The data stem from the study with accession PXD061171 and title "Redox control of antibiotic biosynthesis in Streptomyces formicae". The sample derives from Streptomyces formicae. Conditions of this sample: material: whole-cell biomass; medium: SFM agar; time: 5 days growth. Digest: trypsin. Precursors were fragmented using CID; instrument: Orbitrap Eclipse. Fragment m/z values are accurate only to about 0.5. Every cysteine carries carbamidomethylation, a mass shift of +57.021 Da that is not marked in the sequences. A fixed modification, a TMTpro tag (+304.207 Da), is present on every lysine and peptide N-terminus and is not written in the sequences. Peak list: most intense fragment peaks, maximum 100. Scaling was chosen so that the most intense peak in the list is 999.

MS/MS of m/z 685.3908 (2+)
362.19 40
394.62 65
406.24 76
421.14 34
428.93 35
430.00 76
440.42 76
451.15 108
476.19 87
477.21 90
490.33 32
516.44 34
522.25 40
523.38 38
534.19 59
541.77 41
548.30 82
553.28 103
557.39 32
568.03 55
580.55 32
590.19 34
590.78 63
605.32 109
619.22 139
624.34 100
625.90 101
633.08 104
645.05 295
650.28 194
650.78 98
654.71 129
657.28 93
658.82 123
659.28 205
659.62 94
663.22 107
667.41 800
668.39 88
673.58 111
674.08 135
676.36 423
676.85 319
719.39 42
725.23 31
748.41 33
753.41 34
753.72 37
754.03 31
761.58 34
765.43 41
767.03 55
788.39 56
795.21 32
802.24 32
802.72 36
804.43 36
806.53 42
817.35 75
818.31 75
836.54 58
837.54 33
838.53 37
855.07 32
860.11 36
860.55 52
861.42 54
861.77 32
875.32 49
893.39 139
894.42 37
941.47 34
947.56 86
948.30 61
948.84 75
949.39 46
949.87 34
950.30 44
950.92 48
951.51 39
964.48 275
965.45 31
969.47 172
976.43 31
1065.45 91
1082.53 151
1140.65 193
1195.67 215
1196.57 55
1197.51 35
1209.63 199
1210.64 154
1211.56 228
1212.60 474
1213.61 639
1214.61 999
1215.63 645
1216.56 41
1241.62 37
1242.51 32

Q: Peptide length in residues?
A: 10 residues long.

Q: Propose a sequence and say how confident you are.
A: TAGANSYLLR
Reliability: high, 99%

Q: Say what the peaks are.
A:
b1 406.24
b2 477.21
b3 534.19
b4 605.32
precursor-H2O^2+ 676.36
b5 719.39
y6-NH3 748.41
y6 765.43
b6-H2O 788.39
b6 806.53
y8 893.39
y8 M+1 894.42
a7 941.47
y9 964.48
y9 M+1 965.45
b7 969.47
b8-NH3 1065.45
b8 1082.53
b9 1195.67
b9 M+1 1196.57